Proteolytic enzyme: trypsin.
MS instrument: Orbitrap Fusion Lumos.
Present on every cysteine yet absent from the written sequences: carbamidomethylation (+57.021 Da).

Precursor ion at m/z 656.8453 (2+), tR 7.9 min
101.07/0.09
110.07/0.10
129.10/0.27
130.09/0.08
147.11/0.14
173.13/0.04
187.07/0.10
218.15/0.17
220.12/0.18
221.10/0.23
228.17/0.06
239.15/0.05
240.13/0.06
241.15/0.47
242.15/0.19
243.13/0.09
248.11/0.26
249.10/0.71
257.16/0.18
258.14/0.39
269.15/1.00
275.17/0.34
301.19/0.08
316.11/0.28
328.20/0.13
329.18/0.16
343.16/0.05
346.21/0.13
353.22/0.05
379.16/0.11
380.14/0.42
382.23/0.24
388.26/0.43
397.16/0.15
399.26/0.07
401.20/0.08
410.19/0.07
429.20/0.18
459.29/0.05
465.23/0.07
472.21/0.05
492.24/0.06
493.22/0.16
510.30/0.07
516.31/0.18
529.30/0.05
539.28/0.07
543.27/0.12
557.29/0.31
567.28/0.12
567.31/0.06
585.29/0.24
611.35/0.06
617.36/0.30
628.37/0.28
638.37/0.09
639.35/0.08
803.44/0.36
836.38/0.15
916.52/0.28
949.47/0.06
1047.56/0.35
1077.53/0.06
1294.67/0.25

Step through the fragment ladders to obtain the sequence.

A precursor at m/z 656.8453 with charge 2+ means a neutral mass of 1311.676 Da.

y ladder (C-terminus first), start = water + proton (19.018):
y1 147.11: +128.09 = K
y2 218.15: +71.04 = A
y3 346.21: +128.06 = Q
y4 459.29: +113.08 = L/I
y5 516.31: +57.02 = G
y6 617.36: +101.05 = T
y7 803.44: +186.08 = W
y8 916.52: +113.08 = L/I
y9 1047.56: +131.04 = M
Interval from the last y ion to the full peptide (MH+): 265.12 = possibly H + Q

These steps get as far as [265.12]MLWTGLQAK, leaving the gaps open. L is written for L/I.

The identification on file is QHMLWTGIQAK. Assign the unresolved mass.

Gap 265.12 -> QH (265.117)
Total: 1311.676 Da calculated, 1311.676 Da from the precursor.

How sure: 99%
Peak identities: y1 +K 147.11, y2 +A 218.15, y3 +Q 346.21, y4 +I 459.29, y5 +G 516.31, y6 +T 617.36, y7 +W 803.44, y8 +L 916.52, y9 +M 1047.56, b3 +QHM 397.16, y1-18 129.10, y1-17 130.09, y3-18 328.20, y3-17 329.18, b2-18 248.11, b2-17 249.10, b3-18 379.16, b3-17 380.14, b4-18 492.24, b4-17 493.22, b7-18 836.38, b8-18 949.47, b9-18 1077.53, a1 101.07, H immonium 110.07